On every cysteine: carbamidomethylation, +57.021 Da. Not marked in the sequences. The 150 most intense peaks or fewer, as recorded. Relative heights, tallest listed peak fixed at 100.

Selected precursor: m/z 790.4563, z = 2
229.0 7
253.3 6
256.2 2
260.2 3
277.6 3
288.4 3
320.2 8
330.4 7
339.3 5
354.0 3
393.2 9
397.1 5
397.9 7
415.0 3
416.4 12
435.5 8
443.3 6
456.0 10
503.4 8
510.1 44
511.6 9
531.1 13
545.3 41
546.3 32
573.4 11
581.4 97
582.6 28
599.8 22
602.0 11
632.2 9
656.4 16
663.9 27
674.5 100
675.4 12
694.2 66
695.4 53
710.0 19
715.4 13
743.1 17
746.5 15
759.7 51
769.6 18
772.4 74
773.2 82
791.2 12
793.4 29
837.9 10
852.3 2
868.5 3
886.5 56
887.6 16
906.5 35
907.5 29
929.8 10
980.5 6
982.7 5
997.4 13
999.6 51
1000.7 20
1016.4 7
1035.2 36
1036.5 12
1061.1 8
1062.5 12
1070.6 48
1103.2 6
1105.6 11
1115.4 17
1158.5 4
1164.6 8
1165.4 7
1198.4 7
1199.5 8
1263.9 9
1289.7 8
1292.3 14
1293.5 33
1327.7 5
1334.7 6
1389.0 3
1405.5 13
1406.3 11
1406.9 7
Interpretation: [+26.0157]-LLEQALVIEEQLR
Assignment confidence: 0.90
Modifications: an acetaldehyde adduct on the N-terminus
Error: -0.0 ppm
Matched intensity: 46%
Backbone bonds with an ion: 11 of 12
Measured neutral mass: 1578.898 Da
Residues whose order the peaks leave open: L1-L2
Peak annotations: 253.3: b2, 288.4: y2, 354.0: a3, 416.4: y3, 510.1: b4, 545.3: y4, 581.4: b5, 582.6: b5 13C, 599.8: y10++, 674.5: y5, 675.4: y5 13C, 694.2: b6, 793.4: b7, 868.5: y7-H2O, 886.5: y7, 887.6: y7 13C, 906.5: b8, 999.6: y8, 1000.7: y8 13C, 1070.6: y9, 1164.6: b10, 1165.4: b10 13C, 1327.7: y11, 1405.5: b12, 1406.3: b12 13C

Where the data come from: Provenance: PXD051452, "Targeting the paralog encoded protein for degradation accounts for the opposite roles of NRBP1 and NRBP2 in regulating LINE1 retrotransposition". Origin (species): Homo sapiens. Recorded for this sample: strain: MCF-7; material: cells; extract: immunoprecipitate, in-gel trypsin digest. Cleavage enzyme: trypsin. Expect fragment mass errors of up to 0.5 m/z.